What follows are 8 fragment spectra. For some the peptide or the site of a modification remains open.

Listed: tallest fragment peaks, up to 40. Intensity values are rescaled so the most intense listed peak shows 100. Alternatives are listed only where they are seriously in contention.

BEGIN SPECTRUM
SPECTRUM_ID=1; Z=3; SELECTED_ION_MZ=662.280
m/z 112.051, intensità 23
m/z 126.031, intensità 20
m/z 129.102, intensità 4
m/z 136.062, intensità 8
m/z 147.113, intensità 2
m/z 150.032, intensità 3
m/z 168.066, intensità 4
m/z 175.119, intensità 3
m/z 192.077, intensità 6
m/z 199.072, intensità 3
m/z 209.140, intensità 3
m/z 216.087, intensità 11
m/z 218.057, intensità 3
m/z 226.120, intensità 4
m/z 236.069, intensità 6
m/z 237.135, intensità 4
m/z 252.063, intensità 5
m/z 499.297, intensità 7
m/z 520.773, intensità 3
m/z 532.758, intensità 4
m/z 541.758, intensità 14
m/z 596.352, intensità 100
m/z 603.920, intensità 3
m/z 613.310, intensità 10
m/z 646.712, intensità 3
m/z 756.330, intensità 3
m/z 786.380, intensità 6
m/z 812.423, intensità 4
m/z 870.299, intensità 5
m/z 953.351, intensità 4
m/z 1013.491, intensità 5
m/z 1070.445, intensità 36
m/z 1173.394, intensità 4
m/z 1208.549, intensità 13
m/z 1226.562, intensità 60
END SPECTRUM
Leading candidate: GARTS(ph)DSDTSDSEPPLNR (confidence 40%); alternatively GARTSDS(ph)DTSDSEPPLNR (confidence 25%); alternatively GART(ph)SDSDTSDSEPPLNR (confidence 15%)
Observed mass: 1983.818 Da
Interpreted peaks, taking the likeliest candidate: 175.119 y1, 499.297 y4, 596.352 y5, 812.423 y7, 870.299 b8, 1173.394 b11

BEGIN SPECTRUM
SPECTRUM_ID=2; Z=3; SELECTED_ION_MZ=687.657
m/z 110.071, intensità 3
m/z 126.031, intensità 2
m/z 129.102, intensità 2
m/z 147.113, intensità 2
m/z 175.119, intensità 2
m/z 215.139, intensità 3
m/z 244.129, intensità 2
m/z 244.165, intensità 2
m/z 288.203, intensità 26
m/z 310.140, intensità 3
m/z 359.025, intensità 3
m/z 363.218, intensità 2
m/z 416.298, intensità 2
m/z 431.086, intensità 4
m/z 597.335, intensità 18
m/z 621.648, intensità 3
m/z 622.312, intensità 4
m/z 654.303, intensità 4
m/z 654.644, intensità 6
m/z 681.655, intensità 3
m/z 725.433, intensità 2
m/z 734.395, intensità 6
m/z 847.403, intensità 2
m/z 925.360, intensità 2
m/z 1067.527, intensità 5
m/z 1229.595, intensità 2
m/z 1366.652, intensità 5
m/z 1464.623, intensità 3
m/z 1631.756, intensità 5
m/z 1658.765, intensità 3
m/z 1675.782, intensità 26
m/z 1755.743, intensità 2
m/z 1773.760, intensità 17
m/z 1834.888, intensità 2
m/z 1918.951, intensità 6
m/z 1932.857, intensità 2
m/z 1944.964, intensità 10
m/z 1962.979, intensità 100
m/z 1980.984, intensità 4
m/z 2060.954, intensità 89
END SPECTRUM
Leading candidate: KTRPTS(ph)QDFADHPPDLR (confidence 40%); alternatively KT(ph)RPTSQDFADHPPDLR (confidence 30%); alternatively KTRPT(ph)SQDFADHPPDLR (confidence 20%)
Observed mass: 2059.949 Da
Interpreted peaks, taking the likeliest candidate: 175.119 y1, 288.203 y2, 597.335 y5, 734.395 y6, 1067.527 y9, 1932.857 y16, 1464.623 b12, 1773.760 b15, 1834.888 y16-H3PO4, 1229.595 b11-H3PO4, 1366.652 b12-H3PO4, 1675.782 b15-H3PO4, 1755.743 b15-H2O, 681.655 prec-H2O^3+, 2060.954 prec, 310.140 internal PPD, 110.071 imm H

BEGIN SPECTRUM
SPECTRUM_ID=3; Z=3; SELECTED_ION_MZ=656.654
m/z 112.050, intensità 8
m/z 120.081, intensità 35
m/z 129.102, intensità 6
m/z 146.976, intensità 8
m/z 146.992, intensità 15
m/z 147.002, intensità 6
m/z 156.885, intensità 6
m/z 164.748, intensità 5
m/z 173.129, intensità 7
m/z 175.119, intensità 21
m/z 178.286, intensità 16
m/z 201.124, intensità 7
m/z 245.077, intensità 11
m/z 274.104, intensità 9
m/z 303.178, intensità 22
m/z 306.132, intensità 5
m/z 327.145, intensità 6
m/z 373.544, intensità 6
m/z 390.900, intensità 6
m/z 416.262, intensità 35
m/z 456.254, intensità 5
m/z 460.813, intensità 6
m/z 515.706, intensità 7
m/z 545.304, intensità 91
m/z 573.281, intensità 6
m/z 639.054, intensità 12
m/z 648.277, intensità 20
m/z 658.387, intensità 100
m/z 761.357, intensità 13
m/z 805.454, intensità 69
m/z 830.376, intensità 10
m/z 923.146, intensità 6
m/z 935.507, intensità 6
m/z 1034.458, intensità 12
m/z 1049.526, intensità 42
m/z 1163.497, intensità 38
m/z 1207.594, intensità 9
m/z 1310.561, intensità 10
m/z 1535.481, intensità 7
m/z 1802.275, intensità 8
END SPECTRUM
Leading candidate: KPS(ph)GPTISADEFLELQR (confidence 90%); alternatively KPSGPT(ph)ISADEFLELQR (confidence 10%)
Explained intensity: 78%
Observed mass: 1966.940 Da
Interpreted peaks, taking the likeliest candidate: 175.119 y1, 303.178 y2, 416.262 y3, 545.304 y4, 658.387 y5, 805.454 y6, 1049.526 y8, 1207.594 y10, 648.277 b6, 761.357 b7, 1034.458 b10, 1163.497 b11, 1310.561 b12, 830.376 b8-H2O, 173.129 internal IS-CO, 201.124 internal IS, 245.077 internal DE, 274.104 internal SAD, 120.081 imm F

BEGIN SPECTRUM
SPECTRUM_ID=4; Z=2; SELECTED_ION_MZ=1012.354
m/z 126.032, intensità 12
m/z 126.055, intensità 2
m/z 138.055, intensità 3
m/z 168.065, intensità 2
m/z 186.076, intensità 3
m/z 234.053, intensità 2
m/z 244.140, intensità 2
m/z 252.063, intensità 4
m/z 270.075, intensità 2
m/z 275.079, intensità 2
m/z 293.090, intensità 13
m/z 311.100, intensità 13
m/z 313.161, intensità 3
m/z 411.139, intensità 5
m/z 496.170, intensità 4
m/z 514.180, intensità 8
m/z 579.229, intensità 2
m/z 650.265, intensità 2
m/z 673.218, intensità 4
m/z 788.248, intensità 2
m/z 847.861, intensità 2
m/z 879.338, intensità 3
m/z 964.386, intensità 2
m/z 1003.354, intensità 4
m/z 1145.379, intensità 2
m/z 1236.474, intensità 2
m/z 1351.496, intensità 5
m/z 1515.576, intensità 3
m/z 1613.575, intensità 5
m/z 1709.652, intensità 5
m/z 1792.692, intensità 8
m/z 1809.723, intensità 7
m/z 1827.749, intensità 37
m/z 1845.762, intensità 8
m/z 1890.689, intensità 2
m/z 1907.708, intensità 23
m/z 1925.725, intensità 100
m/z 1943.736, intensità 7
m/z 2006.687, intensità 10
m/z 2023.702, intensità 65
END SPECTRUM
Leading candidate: SRS(ph)PAANDNQDDSRDT(ph)D (confidence 70%); alternatively SRS(ph)PAANDNQDDS(ph)RDTD (confidence 20%)
Observed mass: 2022.693 Da
Interpreted peaks, taking the likeliest candidate: 673.218 y5, 788.248 y6, 1145.379 y9, 1613.575 y14, 244.140 b2, 411.139 b3, 579.229 b5, 650.265 b6, 879.338 b8, 1236.474 b11, 1351.496 b12, 1709.652 b15, 1890.689 b16, 313.161 b3-H3PO4, 1792.692 b16-H3PO4, 1003.354 prec-H2O^2+, 2023.702 prec

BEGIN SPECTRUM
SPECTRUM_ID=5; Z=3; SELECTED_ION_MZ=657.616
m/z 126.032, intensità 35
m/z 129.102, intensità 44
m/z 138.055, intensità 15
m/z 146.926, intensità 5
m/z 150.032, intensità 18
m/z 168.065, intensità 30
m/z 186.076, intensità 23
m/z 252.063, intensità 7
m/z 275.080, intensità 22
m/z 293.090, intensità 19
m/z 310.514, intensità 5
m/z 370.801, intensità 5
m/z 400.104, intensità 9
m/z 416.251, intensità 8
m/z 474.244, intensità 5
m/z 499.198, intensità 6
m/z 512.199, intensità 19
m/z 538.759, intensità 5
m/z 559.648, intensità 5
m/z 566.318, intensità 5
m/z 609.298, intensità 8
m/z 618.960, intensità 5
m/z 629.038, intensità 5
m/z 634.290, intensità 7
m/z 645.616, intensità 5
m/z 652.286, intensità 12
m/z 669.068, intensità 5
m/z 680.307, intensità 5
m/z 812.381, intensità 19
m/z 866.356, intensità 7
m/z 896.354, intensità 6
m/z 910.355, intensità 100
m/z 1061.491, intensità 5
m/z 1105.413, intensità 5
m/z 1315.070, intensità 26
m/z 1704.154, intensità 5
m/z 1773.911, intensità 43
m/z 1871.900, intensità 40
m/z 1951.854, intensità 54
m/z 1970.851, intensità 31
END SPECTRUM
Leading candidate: KEQGTTGQGSSPDDS(ph)PATK (confidence 60%)
Observed mass: 1969.826 Da
Interpreted peaks: 416.251 y4, 910.355 y8, 499.198 y9^2+, 1061.491 b11, 129.102 y1-H2O, 812.381 b8-H2O

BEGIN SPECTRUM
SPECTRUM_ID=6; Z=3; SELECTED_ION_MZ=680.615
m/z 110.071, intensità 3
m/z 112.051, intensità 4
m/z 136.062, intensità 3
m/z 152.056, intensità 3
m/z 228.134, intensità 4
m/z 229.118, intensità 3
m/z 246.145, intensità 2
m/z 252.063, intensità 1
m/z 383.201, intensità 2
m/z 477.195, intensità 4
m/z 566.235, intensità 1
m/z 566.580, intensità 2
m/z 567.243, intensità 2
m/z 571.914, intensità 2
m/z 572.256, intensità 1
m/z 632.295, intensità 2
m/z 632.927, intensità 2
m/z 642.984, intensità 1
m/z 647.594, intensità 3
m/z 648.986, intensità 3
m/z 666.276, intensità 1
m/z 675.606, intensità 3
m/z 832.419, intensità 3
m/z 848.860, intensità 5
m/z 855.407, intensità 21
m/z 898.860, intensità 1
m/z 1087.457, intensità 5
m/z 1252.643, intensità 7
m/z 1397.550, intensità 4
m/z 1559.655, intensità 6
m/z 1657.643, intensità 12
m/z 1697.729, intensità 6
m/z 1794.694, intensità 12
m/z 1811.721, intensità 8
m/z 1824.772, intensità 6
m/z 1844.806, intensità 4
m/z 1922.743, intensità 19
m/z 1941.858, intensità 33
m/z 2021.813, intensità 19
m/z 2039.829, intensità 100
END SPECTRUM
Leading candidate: TRDAGRES(ph)PTMDMEHQV (confidence 75%); alternatively T(ph)RDAGRESPTMDMEHQV (confidence 15%)
Observed mass: 2038.823 Da
Interpreted peaks, taking the likeliest candidate: 246.145 y2, 383.201 y3, 1087.457 y9, 477.195 b8^2+, 1397.550 b12, 1657.643 b14, 1794.694 b15, 1922.743 b16, 228.134 y2-H2O, 229.118 y2-NH3, 855.407 b8-H3PO4, 567.243 b10-H2O^2+, 1559.655 b14-H3PO4, 848.860 b15-H3PO4^2+, 1824.772 b16-H3PO4, 2039.829 prec, 110.071 imm H

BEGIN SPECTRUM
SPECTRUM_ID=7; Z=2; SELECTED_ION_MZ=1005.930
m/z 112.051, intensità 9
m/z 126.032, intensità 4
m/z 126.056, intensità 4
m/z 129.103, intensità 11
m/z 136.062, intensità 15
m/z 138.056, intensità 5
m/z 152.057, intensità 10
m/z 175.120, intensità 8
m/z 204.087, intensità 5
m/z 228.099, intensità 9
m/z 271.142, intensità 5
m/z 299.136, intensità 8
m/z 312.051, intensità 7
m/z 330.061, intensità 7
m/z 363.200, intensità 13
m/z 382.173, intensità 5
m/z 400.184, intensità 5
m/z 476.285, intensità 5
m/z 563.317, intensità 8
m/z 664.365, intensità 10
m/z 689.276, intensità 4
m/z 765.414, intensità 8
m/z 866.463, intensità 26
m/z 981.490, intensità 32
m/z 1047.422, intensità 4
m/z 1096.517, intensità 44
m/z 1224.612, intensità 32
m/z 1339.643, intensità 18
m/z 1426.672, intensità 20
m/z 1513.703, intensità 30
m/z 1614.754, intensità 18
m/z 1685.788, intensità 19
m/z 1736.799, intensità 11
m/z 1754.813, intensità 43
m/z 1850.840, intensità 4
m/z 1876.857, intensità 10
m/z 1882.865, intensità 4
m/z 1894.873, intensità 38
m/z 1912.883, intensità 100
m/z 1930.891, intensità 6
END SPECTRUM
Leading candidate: TGS(ph)ATSSDKDDTTTSISTR (confidence 60%); alternatively T(ph)GSATSSDKDDTTTSISTR (confidence 40%)
Observed mass: 2009.845 Da
Interpreted peaks, taking the likeliest candidate: 175.120 y1, 363.200 y3, 476.285 y4, 563.317 y5, 664.365 y6, 765.414 y7, 866.463 y8, 981.490 y9, 1096.517 y10, 1224.612 y11, 1339.643 y12, 1426.672 y13, 1513.703 y14, 1614.754 y15, 1685.788 y16, 1754.813 y17-H3PO4, 228.099 b3-H3PO4, 299.136 b4-H3PO4, 400.184 b5-H3PO4, 689.276 b8-H3PO4, 1047.422 b11-H3PO4

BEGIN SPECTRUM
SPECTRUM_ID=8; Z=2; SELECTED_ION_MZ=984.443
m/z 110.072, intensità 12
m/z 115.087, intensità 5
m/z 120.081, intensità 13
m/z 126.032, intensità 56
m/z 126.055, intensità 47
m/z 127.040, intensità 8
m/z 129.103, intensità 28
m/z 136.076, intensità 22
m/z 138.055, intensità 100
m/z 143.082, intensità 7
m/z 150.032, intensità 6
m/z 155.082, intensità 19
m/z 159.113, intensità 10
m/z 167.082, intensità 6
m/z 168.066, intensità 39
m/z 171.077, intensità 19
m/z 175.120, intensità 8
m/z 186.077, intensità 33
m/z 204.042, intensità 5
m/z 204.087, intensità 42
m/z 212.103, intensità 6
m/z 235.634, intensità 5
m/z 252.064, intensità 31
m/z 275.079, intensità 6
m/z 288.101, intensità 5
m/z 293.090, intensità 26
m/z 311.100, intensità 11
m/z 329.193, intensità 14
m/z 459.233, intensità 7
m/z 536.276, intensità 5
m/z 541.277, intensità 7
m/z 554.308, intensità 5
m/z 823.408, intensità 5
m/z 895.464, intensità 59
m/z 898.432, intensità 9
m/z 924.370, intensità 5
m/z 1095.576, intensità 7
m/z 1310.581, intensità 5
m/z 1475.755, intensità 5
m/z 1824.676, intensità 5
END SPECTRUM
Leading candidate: AM(ox)SASS(ph)LESLPLGSPDGPR (confidence 35%); alternatively AM(ox)SAS(ph)SLESLPLGSPDGPR (confidence 30%); alternatively AM(ox)S(ph)ASSLESLPLGSPDGPR (confidence 20%)
Observed mass: 1966.871 Da
Interpreted peaks, taking the likeliest candidate: 175.120 y1, 329.193 y3, 541.277 y5, 895.464 y9, 1095.576 y11, 155.082 b2-CH4SO, 288.101 b3-H2O

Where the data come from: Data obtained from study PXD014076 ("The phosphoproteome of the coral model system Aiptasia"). The biological material was derived from Exaiptasia diaphana. Protease used: trypsin. Processing: isotope clusters collapsed and converted to charge 1; other peaks left as measured.